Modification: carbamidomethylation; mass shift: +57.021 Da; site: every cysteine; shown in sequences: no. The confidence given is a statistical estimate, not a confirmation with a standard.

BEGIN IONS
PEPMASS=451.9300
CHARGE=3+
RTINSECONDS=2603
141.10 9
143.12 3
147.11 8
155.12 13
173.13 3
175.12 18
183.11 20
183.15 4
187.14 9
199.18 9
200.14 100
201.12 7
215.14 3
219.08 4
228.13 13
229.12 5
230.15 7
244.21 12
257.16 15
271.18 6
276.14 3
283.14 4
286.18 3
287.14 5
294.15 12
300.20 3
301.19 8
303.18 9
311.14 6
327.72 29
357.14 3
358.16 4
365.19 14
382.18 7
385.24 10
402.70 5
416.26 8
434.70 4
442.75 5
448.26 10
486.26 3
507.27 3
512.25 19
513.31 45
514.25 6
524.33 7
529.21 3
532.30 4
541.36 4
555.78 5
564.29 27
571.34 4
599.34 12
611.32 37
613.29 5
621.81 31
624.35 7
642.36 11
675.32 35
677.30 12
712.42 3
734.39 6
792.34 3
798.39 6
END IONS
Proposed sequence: IKEEVIEPIQR, 99%
Modifications: none | Monoisotopic mass: 1352.7664 Da | Backbone bonds with an ion: 6 of 10 | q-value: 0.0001 | Source protein: BAR/SH3 domain containing protein (EHI_091530, C4M9E1) | Location: 98-108 | Residues whose order the peaks leave open: I1-V5
Annotation: y(4) 513.31, y(1) 175.12, y(4)²⁺ 257.16, b(5) 599.34, y(5) 642.36, y(2) 303.18, y(3) 416.26, y(5)-H2O 624.35, a(5) 571.34, b(6) 712.42

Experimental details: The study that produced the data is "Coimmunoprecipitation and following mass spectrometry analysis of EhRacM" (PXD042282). The origin of the sample is Entamoeba histolytica HM-1:IMSS. Conditions of this sample: strain: HM-1:IMSS; material: trophozoites; genotype: HA-EhRacM overexpression; treatment: DSP crosslinking; medium: BIS medium; extract: anti-HA co-immunoprecipitation eluate. Proteins were subjected to digestion with trypsin. Spectrometer: Orbitrap Fusion Lumos.